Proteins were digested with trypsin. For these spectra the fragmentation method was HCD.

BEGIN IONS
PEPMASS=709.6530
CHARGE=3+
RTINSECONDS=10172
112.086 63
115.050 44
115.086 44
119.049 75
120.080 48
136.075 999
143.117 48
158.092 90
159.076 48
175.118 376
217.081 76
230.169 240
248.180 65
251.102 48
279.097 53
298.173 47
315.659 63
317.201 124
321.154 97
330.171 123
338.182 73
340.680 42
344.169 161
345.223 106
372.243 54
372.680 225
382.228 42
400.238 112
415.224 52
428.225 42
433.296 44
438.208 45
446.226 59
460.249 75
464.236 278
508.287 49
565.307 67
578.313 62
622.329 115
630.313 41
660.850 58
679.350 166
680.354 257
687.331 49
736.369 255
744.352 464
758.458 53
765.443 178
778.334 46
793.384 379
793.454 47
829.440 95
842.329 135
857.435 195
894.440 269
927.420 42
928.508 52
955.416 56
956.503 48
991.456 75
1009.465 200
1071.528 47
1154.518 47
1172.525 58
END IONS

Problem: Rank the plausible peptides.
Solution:
1. [TMT6plex]-SM[Oxidation]PS[Phospho]GGLYDTGGGGGGLYR, 99%

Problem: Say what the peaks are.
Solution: [(112.086, "imm. R-NH3"), (115.050, "int GG"), (136.075, "imm. Y"), (158.092, "y1-NH3"), (159.076, "int TG"), (175.118, "y1"), (217.081, "int DT"), (230.169, "tag ion"), (251.102, "int YD-CO"), (279.097, "int YD"), (317.201, "b1"), (321.154, "y2-NH3"), (338.182, "y2"), (400.238, "b2-CH4SO"), (446.226, "b2-H2O"), (464.236, "b2"), (508.287, "y4"), (565.307, "y5"), (622.329, "y6"), (630.313, "b4-H3PO4"), (679.350, "y7"), (687.331, "b5-H3PO4"), (736.369, "y8"), (744.352, "b6-H3PO4"), (778.334, "b6-CH4SO"), (842.329, "b6"), (857.435, "b7-H3PO4"), (894.440, "y10"), (927.420, "a7"), (955.416, "b7"), (991.456, "y11-H2O"), (1009.465, "y11"), (1154.518, "y12-H2O"), (1172.525, "y12")]

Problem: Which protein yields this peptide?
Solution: Uncharacterized protein (CHLRE_01g022750v5, A0A2K3E663), residues 2082 to 2100.